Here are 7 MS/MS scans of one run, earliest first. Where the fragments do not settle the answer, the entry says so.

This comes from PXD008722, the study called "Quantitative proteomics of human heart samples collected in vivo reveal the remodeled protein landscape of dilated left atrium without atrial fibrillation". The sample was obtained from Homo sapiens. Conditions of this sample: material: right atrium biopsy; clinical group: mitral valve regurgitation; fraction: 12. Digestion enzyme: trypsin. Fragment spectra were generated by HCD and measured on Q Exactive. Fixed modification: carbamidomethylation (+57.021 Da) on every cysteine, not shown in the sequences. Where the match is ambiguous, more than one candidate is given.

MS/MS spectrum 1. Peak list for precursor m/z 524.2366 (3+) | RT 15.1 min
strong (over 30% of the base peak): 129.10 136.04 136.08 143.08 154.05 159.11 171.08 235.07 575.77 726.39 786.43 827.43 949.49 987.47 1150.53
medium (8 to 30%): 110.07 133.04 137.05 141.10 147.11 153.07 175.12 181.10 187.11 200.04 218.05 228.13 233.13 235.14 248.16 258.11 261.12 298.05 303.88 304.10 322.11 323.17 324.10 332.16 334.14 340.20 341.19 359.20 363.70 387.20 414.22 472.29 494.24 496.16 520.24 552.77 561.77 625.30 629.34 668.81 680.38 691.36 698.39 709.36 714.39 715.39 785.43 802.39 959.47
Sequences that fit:
1. SM[Oxidation]SVYCTPNKPS[Formyl]R - 0.85
Molecular formula: C64H103N19O23S2; Precursor mass error: -2.3 ppm; Cleavages seen: 9 of 12; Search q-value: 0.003
Fragment matches: y(1) = 175.12; y(3) = 387.20; y(5) = 629.34; y(6) = 726.39; y(6)(2+) = 363.70; y(7) = 827.43; y(7)(2+) = 414.22; y(8) = 987.47; y(8)(2+) = 494.24; y(9) = 1150.53; y(9)(2+) = 575.77; y(10)(2+) = 625.30; y(11)(2+) = 668.81; b(2) = 235.07; b(3) = 322.11; y(6)-NH3 = 709.36; b(2)-CH4SO = 171.08; b(3)-CH4SO = 258.11; b(3)-H2O = 304.10; b(5)-CH4SO = 520.24; internal PNK = 340.20; Imm-C(cam) = 133.04; Imm-Y = 136.08

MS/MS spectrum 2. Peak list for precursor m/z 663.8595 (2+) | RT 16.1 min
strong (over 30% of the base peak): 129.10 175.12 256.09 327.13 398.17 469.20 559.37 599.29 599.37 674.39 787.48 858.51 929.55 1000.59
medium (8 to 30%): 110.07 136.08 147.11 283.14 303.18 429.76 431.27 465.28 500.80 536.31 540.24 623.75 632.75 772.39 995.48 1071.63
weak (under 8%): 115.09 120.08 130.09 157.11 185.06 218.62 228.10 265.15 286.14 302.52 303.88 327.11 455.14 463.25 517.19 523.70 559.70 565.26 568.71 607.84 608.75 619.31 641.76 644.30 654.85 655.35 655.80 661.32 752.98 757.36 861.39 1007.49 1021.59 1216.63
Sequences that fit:
1. SN[Ammonia-loss]AAAAALDKKQR - 0.70
Fragment matches: y(1) = 175.12; y(2) = 303.18; y(3) = 431.27; y(4) = 559.37; y(5) = 674.39; y(6) = 787.48; y(7) = 858.51; y(7)(2+) = 429.76; y(8) = 929.55; y(8)(2+) = 465.28; y(9) = 1000.59; y(9)(2+) = 500.80; y(10) = 1071.63; y(10)(2+) = 536.31; b(2) = 185.06; b(3) = 256.09; b(4) = 327.13; b(5) = 398.17; b(6) = 469.20; b(7) = 540.24; y(1)-H2O = 157.11; a(3) = 228.10; precursor-H2O(2+) = 654.85; precursor-NH3(2+) = 655.35

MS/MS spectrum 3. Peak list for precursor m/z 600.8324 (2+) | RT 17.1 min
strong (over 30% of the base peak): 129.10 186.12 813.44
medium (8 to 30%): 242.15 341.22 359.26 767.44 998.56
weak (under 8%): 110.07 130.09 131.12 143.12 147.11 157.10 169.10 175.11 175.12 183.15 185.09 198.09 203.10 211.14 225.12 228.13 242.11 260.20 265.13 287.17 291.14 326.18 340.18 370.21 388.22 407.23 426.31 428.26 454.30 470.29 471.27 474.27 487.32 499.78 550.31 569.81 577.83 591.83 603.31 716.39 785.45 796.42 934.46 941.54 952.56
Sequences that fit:
1. TTGKPIEAS[Formyl]IR - 0.85
Molecular formula: C51H89N15O18; Precursor mass error: -0.6 ppm; Cleavages seen: 8 of 10; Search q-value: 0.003
Fragment matches: y(1) = 175.12; y(4) = 474.27; y(5) = 603.31; y(6) = 716.39; y(7) = 813.44; y(7)(2+) = 407.23; y(8) = 941.54; y(8)(2+) = 471.27; y(9) = 998.56; y(9)(2+) = 499.78; y(10)(2+) = 550.31; b(2) = 203.10; b(4) = 388.22; y(7)-NH3 = 796.42; b(2)-H2O = 185.09; b(3)-H2O = 242.11; b(4)-H2O = 370.21; a(2) = 175.11; precursor-H2O(2+) = 591.83; internal PI-CO = 183.15; internal GK = 186.12; internal PI = 211.14; internal TGK = 287.17; internal PIE = 340.18

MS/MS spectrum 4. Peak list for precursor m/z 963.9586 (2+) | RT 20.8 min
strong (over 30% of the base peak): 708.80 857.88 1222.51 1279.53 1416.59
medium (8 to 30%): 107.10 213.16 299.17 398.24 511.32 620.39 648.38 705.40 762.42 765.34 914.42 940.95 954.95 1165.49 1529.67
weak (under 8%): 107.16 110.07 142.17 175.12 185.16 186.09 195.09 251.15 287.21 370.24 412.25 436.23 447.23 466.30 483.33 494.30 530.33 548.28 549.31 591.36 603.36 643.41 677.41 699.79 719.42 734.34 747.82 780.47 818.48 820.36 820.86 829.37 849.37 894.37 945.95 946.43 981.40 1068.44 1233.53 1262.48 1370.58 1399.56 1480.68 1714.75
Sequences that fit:
1. VLGQLHGGPSSCS[Formyl]ATGTNR - 0.85
Molecular formula: C77H127N27O29S; Precursor mass error: +0.7 ppm; Cleavages seen: 15 of 18; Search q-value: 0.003
Fragment matches: y(1) = 175.12; y(4) = 447.23; y(5) = 548.28; y(7) = 734.34; y(8) = 894.37; y(9) = 981.40; y(10) = 1068.44; y(11) = 1165.49; y(12) = 1222.51; y(13) = 1279.53; y(14) = 1416.59; y(14)(2+) = 708.80; y(15) = 1529.67; y(15)(2+) = 765.34; y(16)(2+) = 829.37; y(17) = 1714.75; y(17)(2+) = 857.88; y(18)(2+) = 914.42; b(2) = 213.16; b(4) = 398.24; b(5) = 511.32; b(6) = 648.38; b(7) = 705.40; b(8) = 762.42; b(15) = 1480.68; y(14)-NH3 = 1399.56; y(14)-H2O(2+) = 699.79; y(16)-H2O(2+) = 820.36; y(16)-NH3(2+) = 820.86; y(17)-NH3(2+) = 849.37; b(5)-NH3 = 494.30; a(2) = 185.16; a(4) = 370.24; a(5) = 483.33; a(6) = 620.39; a(7) = 677.41; precursor-H2O(2+) = 954.95; internal GQ = 186.09; internal HG = 195.09; internal LH = 251.15; internal LGQ = 299.17; internal LGQL = 412.25; internal GQLH = 436.23; Imm-H = 110.07

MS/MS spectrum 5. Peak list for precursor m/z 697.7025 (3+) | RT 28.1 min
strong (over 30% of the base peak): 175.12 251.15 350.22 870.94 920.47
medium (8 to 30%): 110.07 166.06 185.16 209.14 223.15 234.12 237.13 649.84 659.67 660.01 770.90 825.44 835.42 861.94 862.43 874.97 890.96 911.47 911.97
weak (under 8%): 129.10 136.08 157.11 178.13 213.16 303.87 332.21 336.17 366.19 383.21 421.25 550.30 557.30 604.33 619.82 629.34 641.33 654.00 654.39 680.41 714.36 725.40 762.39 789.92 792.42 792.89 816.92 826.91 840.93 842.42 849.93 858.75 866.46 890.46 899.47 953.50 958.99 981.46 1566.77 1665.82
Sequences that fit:
1. LHVAELEPQISERPCRR at M+1 - 0.90
Molecular formula: C88H148N30O27S; Cleavages seen: 8 of 16; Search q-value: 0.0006
Fragment matches: y(1) = 175.12; y(10)(2+) = 649.84; y(11)(2+) = 714.36; y(12)(2+) = 770.90; y(13)(2+) = 835.42; y(14)(2+) = 870.94; y(15)(2+) = 920.47; y(16)(3+) = 659.67; b(2) = 251.15; b(3) = 350.22; b(4) = 421.25; b(5) = 550.30; b(7) = 792.42; y(1)-H2O = 157.11; y(10)-NH3(2+) = 641.33; y(12)-NH3(2+) = 762.39; y(13)-NH3(2+) = 826.91; y(14)-H2O(2+) = 861.94; y(14)-NH3(2+) = 862.43; y(15)-H2O(2+) = 911.47; y(15)-NH3(2+) = 911.97; b(3)-H2O = 332.21; b(10)-NH3(2+) = 557.30; a(2) = 223.15; internal HV-CO = 209.14; internal HV = 237.13; Imm-H = 110.07; y(16)(3+)+i = 660.01

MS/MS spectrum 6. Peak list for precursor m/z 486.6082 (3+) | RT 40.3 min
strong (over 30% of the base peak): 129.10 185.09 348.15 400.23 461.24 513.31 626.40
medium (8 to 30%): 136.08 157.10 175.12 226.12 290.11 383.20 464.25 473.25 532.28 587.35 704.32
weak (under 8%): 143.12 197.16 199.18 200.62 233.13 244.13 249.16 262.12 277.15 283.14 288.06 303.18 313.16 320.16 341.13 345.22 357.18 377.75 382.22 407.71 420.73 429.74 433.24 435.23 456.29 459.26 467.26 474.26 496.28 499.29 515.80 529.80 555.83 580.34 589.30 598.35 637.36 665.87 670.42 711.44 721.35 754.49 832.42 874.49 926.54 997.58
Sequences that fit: none found

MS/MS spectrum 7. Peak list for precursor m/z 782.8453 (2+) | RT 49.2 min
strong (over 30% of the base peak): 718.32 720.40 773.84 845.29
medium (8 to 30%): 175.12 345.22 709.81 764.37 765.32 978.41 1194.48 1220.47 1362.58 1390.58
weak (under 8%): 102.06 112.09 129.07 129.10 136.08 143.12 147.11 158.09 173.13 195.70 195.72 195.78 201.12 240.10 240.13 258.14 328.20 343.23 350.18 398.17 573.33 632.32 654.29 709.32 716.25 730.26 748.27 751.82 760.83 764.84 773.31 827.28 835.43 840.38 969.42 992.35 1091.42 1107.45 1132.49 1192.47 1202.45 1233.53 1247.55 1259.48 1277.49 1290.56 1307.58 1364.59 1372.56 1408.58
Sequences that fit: unidentified